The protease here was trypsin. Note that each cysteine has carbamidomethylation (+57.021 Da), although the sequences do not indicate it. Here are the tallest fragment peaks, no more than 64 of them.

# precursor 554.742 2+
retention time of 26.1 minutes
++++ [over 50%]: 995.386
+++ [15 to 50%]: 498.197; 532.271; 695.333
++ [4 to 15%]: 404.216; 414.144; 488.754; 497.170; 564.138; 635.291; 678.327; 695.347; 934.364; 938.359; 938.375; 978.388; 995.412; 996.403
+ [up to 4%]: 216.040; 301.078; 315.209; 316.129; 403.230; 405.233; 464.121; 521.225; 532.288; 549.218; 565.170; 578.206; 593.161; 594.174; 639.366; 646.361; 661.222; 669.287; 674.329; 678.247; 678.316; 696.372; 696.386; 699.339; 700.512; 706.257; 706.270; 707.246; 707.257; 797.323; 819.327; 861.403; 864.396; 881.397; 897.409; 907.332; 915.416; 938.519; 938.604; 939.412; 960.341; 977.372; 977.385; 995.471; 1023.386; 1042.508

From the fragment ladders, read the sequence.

From precursor m/z 554.742 and charge 2+, the neutral mass comes to 1107.469 Da.

y series, read from the C-terminus, starting from water plus a proton (19.018):
y ion 403.230: +384.212 = an unread stretch
y ion 532.271: +129.041 = E
y ion 695.333: +163.062 = Y
y ion 938.359: +243.026 = Y(+79.97)
y ion 995.386: +57.027 = G
What is left from the last y ion to MH+: 113.09 = L/I

Take a proton (1.007) as the start and read the b series from the N-terminus:
b ion 414.144: +413.137 = an unread stretch
b ion 706.257: +292.113 = possibly E + Y (order not shown)
b ion 819.327: +113.070 = L/I
b ion 934.364: +115.037 = D
Going from the last b ion to the whole peptide (MH+ minus water): 156.10 = R

matched_peptide = IGY(ph)YEIDR; calculated_mass = 1107.464 Da. The masses do not tell L from I, so that choice is not read from the ladders.

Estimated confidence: 0.99
Labelled peaks:
* 403.230 = y3
* 414.144 = b3
* 464.121 = internal-GY(ph)Y
* 498.197 = y7²⁺
* 521.225 = internal-YEID
* 532.271 = y4
* 593.161 = internal-GY(ph)YE
* 678.316 = y5-NH3
* 695.333 = y5
* 706.257 = b5
* 819.327 = b6
* 934.364 = b7
* 938.359 = y6
* 977.372 = y7-H2O
* 995.386 = y7